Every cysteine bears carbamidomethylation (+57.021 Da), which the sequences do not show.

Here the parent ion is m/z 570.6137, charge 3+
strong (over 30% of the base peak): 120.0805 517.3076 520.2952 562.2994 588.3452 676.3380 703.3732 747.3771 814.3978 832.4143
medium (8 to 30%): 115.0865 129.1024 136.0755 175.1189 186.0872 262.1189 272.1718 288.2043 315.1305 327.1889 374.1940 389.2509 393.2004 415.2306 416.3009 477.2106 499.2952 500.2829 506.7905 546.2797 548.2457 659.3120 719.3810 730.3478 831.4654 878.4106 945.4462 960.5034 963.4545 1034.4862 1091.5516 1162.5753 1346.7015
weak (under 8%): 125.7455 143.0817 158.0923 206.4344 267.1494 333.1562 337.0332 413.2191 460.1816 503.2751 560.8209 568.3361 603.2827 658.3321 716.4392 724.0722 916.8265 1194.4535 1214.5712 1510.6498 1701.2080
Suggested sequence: KAASGFNAMEDAQTLR
Estimated probability: 99%
Calculated mass: 1708.8203 Da; Error: -0.6 ppm; Cleavages seen: 11 of 15; Protein: Annexin A4 (ANXA4, P09525); Order not fixed by the main ion series: K1-G5
Interpreted peaks:
int(AA-CO) 115.0865
F immonium 120.0805
int(AA) 143.0817
y1-NH3 158.0923
y1 175.1189
int(NA) 186.0872
int(FN) 262.1189
y2 288.2043
int(DAQ) 315.1305
int(FNA) 333.1562
b8++ 374.1940
y3 389.2509
b5 415.2306
y4-H2O 499.2952
y4-NH3 500.2829
y4 517.3076
b6 562.2994
y5 588.3452
b7-H2O 658.3321
b7-NH3 659.3120
b7 676.3380
y6 703.3732
a8 719.3810
b8-NH3 730.3478
b8 747.3771
y7-H2O 814.3978
y7 832.4143
b9 878.4106
y8-H2O 945.4462
y8 963.4545
y9 1034.4862

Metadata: The analysed material came from Homo sapiens. Recorded for this sample: clinical group: histologically normal; time: adult; material: prostate; extract: basic reversed-phase peptide fractionation; method: basic reversed-phase fractionation, LTQ Orbitrap Elite; fraction: 02. The method of fragmentation was HCD.